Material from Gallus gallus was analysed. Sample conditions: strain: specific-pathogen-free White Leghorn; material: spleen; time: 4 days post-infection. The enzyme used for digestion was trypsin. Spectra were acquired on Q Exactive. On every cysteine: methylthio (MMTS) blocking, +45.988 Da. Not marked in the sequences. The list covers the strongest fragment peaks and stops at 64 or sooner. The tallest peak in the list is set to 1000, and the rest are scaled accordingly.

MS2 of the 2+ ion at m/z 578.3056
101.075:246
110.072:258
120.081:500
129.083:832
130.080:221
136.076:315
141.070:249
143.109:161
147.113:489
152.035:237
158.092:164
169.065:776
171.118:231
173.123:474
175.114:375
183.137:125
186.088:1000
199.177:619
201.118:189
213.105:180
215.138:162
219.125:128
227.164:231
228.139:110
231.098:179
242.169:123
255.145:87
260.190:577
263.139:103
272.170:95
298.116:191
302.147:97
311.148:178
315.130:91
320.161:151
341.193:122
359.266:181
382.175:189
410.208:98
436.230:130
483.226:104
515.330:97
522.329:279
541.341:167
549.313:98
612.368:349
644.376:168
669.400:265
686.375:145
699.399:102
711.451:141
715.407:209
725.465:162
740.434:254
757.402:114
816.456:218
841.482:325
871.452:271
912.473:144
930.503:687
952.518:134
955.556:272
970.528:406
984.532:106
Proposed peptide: GQETAFYVLK - almost certain, 99%
Mods: none | Molecular formula: C54H82N12O16 | Intensity explained: 31% | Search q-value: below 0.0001 | Order not fixed by the main ion series: G1-Q2, V8-L9
Peaks accounted for:
ion	m/z
Imm-F	120.081
Imm-Y	136.076
y1	147.113
a2	158.092
b2	186.088
b3	315.130
int(TAF)	320.161
y3	359.266
int(AFY)	382.175
int(FYV)	410.208
int(TAFY)	483.226
y4	522.329
y5	669.400
y6	740.434
y7	841.482
y8-H2O	952.518
y8	970.528